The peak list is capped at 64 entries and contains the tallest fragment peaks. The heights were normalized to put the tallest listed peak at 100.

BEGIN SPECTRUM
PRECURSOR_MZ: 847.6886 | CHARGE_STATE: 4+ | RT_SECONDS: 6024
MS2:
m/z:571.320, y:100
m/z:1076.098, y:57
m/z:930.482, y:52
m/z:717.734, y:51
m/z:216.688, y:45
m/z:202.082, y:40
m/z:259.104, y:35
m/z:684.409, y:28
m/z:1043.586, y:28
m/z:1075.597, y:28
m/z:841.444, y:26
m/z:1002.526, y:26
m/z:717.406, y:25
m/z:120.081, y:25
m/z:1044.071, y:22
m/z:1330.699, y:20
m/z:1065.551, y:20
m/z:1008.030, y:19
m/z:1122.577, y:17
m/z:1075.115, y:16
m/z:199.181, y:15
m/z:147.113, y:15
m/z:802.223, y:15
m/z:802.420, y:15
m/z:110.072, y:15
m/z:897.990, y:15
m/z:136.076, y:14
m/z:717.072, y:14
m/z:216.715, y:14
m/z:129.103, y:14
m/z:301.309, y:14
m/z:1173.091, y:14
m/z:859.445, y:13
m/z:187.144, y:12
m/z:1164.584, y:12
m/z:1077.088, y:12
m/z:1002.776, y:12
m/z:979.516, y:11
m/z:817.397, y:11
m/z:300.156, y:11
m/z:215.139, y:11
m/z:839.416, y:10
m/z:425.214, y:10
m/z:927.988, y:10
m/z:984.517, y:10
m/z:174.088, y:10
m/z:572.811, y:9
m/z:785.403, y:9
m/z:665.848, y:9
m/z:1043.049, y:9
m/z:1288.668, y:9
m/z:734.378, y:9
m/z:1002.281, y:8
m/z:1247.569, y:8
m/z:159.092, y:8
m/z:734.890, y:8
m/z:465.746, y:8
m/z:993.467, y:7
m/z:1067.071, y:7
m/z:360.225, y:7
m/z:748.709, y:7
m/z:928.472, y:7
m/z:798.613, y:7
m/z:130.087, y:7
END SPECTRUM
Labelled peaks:
147.113  y1 +K
1330.699  y11
665.848  y11^2+
734.378  y12^2+ +H
841.444  y14^2+ +LT
897.990  y15^2+ +I
979.516  y16^2+ +Y
1008.030  y17^2+ +G
1065.551  y18^2+ +N[Deamidated]
1122.577  y19^2+ +N
748.709  y19^3+
1173.091  y20^2+ +T
859.445  b8
930.482  b9 +A
465.746  b9^2+
1043.586  b10 +I
572.811  b11^2+ +T
129.103  y1-18
130.087  y1-17
817.397  y7-18
1164.584  y20-17^2+
110.072  imm H
120.081  imm F
136.076  imm Y
Interpretation: LGIHGYAFAITNN[Deamidated]GYILTHPELRPLYEEGK 0.85 / something unlisted 0.15
Mods: deamidation on N13
Theoretical neutral mass: 3386.7299 Da
Backbone bonds with an ion: 12 of 29
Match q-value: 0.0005
Protein match: Voltage-dependent calcium channel subunit alpha-2/delta-3 (Cacna2d3, Q9Z1L5)
Residues the ladder does not order: L1-F8, L17-T18, P20-G29

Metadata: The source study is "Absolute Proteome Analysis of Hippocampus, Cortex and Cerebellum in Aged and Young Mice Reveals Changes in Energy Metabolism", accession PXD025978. Biological source: Mus musculus. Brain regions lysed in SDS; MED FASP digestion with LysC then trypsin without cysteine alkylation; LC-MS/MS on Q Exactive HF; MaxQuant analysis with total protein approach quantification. Sample details: strain: C57BL/10J; extract: SDS lysate, MED FASP LysC and trypsin digest. The proteins had been digested by trypsin. Acquired on Q Exactive HF with HCD.